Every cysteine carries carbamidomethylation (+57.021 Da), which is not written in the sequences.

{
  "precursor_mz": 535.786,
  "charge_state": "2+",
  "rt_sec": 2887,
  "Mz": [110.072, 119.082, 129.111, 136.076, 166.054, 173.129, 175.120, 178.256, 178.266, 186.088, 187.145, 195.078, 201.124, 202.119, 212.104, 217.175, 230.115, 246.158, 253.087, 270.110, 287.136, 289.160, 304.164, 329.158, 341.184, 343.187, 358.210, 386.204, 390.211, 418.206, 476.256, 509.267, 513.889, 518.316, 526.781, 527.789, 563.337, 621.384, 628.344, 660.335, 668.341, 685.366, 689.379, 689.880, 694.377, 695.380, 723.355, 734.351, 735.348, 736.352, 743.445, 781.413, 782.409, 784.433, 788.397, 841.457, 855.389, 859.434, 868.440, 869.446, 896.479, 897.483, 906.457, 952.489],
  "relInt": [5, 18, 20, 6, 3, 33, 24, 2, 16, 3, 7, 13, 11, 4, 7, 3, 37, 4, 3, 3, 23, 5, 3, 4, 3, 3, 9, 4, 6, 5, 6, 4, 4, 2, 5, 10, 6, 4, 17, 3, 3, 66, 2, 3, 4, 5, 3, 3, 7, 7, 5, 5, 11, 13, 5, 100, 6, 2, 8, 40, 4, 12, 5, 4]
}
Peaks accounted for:
y1	175.120
int(QG)	186.088
a2	202.119
b2-H2O	212.104
b2	230.115
b3-NH3	270.110
b3	287.136
y2	304.164
y6++	343.187
a4	358.210
b4	386.204
y3	418.206
y9-H2O++	476.256
precursor-H2O++	526.781
y5	628.344
y6-NH3	668.341
y6	685.366
y7	784.433
y8	841.457
y9-NH3	952.489
Assignment: TQGVGPLNER
Reliability: 0.99
Close rivals: -
Formula: C44H75N15O16
Share of listed intensity explained: 50%
Backbone bonds with an ion: 7 of 9
Protein match: histidine kinase (RHE_CH00030, Q2KE73)
Residues: 656-665
Taxon: Rhizobium etli
Neutral mass: 1069.557 Da
Residues the ladder does not order: T1-Q2, P6-L7

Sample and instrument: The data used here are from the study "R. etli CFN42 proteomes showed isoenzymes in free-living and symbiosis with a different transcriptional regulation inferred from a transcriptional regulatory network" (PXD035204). organism=Rhizobium etli CFN 42. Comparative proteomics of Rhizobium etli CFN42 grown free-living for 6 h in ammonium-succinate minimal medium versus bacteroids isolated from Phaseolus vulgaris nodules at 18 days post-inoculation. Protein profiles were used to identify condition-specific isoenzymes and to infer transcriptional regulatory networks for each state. The sample: strain: CFN42; material: bacteroids from root nodules; setting: symbiosis with Phaseolus vulgaris; time: 18 days post-inoculation. The proteins had been digested by trypsin. MS2 spectra: HCD, acquired on LTQ.